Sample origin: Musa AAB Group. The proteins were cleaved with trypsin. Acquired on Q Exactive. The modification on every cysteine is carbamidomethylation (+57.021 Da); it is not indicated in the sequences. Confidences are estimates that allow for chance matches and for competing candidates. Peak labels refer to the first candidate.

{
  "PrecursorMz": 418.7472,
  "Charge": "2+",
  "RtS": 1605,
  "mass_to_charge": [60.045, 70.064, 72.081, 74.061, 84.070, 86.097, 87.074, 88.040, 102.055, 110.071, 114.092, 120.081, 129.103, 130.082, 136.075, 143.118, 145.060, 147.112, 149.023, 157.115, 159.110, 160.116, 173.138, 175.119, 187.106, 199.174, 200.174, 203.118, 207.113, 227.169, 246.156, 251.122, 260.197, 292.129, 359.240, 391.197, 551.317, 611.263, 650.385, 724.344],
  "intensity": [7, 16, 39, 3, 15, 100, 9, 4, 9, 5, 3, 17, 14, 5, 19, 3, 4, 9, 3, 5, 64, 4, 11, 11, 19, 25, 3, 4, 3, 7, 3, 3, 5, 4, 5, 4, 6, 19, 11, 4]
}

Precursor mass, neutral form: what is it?
(m/z − 1.00728) × 2 = 835.480 Da.

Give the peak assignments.
y1 147.11, y2 260.20, y5 551.32, y6 650.39, b2 187.11, y1-H2O 129.10, a1 60.05, a2 159.11, int GYA 292.13, int VGYA 391.20, immonium V 72.08, immonium L/I 86.10, immonium Y 136.08

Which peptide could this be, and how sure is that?
SVVGYAIK
Estimated probability: 95%

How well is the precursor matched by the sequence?
From the calculated m/z, 418.7475, an error of -0.6 ppm follows.